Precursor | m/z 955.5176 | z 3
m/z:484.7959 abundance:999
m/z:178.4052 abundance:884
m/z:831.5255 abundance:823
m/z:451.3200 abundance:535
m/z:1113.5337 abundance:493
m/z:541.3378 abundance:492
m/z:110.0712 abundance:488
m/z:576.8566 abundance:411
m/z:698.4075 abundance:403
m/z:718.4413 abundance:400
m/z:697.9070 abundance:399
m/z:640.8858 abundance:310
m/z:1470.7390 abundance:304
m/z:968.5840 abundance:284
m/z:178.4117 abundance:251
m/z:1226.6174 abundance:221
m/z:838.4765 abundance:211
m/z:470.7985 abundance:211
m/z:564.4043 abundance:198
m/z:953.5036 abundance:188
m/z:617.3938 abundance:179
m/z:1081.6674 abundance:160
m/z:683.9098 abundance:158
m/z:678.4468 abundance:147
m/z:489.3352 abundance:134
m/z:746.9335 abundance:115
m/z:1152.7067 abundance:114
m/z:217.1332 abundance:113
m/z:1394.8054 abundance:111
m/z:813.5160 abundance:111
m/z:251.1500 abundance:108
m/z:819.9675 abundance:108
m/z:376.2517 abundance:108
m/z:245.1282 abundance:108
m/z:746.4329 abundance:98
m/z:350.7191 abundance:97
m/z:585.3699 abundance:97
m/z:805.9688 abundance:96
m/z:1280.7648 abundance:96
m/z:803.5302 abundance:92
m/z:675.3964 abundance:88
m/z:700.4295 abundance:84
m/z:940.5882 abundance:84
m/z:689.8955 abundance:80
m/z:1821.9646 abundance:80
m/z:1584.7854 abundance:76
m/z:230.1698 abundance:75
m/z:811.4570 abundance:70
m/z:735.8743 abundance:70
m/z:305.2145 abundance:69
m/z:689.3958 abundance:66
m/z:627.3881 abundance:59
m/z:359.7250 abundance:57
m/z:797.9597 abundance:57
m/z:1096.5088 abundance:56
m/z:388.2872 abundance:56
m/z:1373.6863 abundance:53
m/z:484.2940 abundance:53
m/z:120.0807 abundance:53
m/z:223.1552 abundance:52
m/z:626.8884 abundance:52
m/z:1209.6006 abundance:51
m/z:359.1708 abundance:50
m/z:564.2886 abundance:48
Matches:
#1 (tmtpro)-AIQTLHLAQNPFIC(cam)DC(cam)NLK(tmtpro)	99%
Modifications: a TMTpro tag on the N-terminus, carbamidomethylation on C14, carbamidomethylation on C16 and a TMTpro tag on K19; Chemical formula: C114[13C]14H208N30[15N]4O35S2; Theoretical neutral mass: 2863.5334 Da; Mass error: -0.8 ppm; Backbone bonds with an ion: 18 of 18; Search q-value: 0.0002; Organism: Homo sapiens
Fragment ions:
mz,ion
451.3200,y1
564.4043,y2
678.4468,y3
838.4765,y4
953.5036,y5
1113.5337,y6
1226.6174,y7
1373.6863,y8
1470.7390,y9
735.8743,y9²⁺
1584.7854,y10
376.2517,b1
489.3352,b2
617.3938,b3
718.4413,b4
831.5255,b5
968.5840,b6
484.7959,b6²⁺
1081.6674,b7
541.3378,b7²⁺
1152.7067,b8
576.8566,b8²⁺
1280.7648,b9
640.8858,b9²⁺
1394.8054,b10
697.9070,b10²⁺
746.4329,b11²⁺
819.9675,b12²⁺
1096.5088,y6-NH3
1209.6006,y7-NH3
700.4295,b4-H2O
813.5160,b5-H2O
689.3958,b10-NH3²⁺
811.4570,b12-NH3²⁺
803.5302,a5
940.5882,a6
217.1332,internal PF-CO
223.1552,internal LH-CO
245.1282,internal PF
251.1500,internal LH
359.1708,internal NPF
110.0712,immonium H
120.0807,immonium F
305.2145,cleaved tag
689.8955,b10-NH3²⁺ isotope
698.4075,b10²⁺ isotope
746.9335,b11²⁺ isotope

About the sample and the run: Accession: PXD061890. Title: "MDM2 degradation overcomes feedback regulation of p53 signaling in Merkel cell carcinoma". The analysed material came from Homo sapiens. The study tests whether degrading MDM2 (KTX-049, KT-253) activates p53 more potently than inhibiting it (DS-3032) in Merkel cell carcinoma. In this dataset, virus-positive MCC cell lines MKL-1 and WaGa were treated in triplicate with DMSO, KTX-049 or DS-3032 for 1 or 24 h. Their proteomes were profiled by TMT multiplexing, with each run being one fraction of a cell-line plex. Digestion protease: trypsin. The instrument in this experiment was Orbitrap Fusion Lumos; ions were fragmented by HCD.